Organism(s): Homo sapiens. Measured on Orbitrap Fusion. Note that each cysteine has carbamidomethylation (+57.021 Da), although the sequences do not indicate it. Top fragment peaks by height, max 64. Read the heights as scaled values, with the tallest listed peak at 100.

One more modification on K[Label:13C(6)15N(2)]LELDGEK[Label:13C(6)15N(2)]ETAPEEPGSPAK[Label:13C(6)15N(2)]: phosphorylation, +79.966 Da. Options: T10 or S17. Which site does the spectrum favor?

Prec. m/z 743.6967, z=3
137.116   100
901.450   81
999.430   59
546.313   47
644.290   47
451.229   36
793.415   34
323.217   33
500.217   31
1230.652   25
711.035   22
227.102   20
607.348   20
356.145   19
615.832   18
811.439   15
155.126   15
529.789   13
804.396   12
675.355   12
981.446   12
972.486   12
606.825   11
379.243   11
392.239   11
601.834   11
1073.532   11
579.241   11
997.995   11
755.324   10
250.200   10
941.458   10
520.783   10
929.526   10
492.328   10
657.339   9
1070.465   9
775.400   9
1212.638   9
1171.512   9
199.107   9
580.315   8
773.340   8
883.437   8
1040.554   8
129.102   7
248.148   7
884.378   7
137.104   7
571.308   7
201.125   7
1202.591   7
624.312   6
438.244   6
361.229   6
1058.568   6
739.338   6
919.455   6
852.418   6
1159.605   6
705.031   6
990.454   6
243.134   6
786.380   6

The modification must be on S17, not on T10, to fit y9^2 at 500.217, y6 at 644.290 and y9 at 999.430. Position of the modification: S17. Written out: K[Label:13C(6)15N(2)]LELDGEK[Label:13C(6)15N(2)]ETAPEEPGS[Phospho]PAK[Label:13C(6)15N(2)].

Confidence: 99%
Ion assignments: 155.126 y1; 323.217 y3; 644.290 y6; 773.340 y7; 999.430 y9; 500.217 y9^2; 1070.465 y10; 1171.512 y11; 990.454 y18^2; 250.200 b2; 379.243 b3; 492.328 b4; 607.348 b5; 793.415 b7; 929.526 b8; 1058.568 b9; 529.789 b9^2; 1159.605 b10; 580.315 b10^2; 1230.652 b11; 615.832 b11^2; 137.116 y1-18; 392.239 y4-98; 546.313 y6-98; 675.355 y7-98; 755.324 y7-18; 804.396 y8-98; 901.450 y9-98; 451.229 y9-98^2; 972.486 y10-98; 1073.532 y11-98; 1202.591 y12-98; 941.458 y18-98^2; 997.995 y19-98^2; 361.229 b3-18; 775.400 b7-18; 1040.554 b9-18; 520.783 b9-18^2; 571.308 b10-18^2; 1212.638 b11-18; 606.825 b11-18^2; 711.035 p-98^3; 199.107 internal PE-28; 227.102 internal PE; 243.134 internal LE; 356.145 internal PEE; 438.244 internal K[Label:13C(6)15N(2)]ETA